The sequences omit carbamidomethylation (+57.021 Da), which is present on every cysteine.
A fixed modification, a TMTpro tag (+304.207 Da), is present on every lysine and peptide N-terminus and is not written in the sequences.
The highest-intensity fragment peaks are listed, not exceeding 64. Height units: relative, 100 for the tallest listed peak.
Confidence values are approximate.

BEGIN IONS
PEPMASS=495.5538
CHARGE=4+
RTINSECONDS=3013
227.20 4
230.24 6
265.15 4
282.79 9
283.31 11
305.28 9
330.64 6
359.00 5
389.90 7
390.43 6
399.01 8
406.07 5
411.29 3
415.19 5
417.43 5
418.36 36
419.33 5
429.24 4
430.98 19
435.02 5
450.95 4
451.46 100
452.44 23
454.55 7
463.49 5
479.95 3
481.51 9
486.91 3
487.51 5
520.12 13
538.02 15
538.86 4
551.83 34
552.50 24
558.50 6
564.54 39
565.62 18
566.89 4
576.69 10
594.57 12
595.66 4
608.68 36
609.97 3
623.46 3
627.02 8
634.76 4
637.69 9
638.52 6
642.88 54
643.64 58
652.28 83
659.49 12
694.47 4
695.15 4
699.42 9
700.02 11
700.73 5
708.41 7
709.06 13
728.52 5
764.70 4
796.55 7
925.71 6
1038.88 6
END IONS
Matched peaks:
282.79: y2++
430.98: b4++ or y5-NH3++
451.46: y1+
551.83: b6++
564.54: y2+
565.62: y2+ M+1
608.68: b7++ or b2+
642.88: b8-H2O++
652.28: b8++
659.49: y3-H2O+
699.42: b9-H2O++
728.52: b3-NH3+
Possible identities:
- FRHDEIISLLK - 0.99
Modifications: only the fixed ones
Molecular formula: C79[13C]14H153N19[15N]4O23
Explained intensity: 49%
Backbone bonds with an ion: 4 of 10
Protein match: Glutamate receptor-interacting protein 1 (Grip1, Q925T6)
Protein's organism: Mus musculus
Stretches of unproven order: F1-I6, I7-S8

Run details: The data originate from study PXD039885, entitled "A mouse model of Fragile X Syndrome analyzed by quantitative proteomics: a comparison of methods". Sampled organism(s): Mus musculus. The sample: material: cerebellum; tmt mix: wild type and Fmr1 knockout. Protease for the digest: trypsin. How were the spectra acquired? On Orbitrap Eclipse, using HCD. Fragment m/z values are accurate only to about 0.5.